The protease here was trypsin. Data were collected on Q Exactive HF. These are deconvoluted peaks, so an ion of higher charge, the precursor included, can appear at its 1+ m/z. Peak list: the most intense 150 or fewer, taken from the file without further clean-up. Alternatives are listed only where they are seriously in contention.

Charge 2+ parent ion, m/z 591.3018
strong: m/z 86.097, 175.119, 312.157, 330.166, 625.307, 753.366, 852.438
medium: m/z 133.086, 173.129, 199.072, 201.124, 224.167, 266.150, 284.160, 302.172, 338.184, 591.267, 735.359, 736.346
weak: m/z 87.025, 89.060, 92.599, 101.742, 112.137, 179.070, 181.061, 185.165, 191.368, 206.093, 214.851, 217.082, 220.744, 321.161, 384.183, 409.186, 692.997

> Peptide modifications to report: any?
Yes. To be listed: acetylation on the N-terminus.

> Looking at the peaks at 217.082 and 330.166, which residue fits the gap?
Taking the difference yields 113.084, in agreement with leucine or isoleucine (L/I), residue mass 113.084.

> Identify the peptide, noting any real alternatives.
[Acetyl]-SSLVQTWYR (prob. 0.99)

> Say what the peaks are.
imm L/I at 86.10, int(SL-28) at 173.13, y1 at 175.12, b2-18 at 199.07, int(SL) at 201.12, b2 at 217.08, a3 at 302.17, b3-18 at 312.16, b3 at 330.17, y2 at 338.18, y4 at 625.31, y5-18 at 735.36, y5-17 at 736.35, y5 at 753.37, y6 at 852.44

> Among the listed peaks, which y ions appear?
y1, y2, y4, y5 and y6.

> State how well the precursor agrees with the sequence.
Error +1.2 ppm vs. calculated m/z 591.3011.

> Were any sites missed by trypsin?
Count: 0.

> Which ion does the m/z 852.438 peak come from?
The ion at m/z 852.438 is y6, corresponding to the last 6 residues (VQTWYR), charge 1+.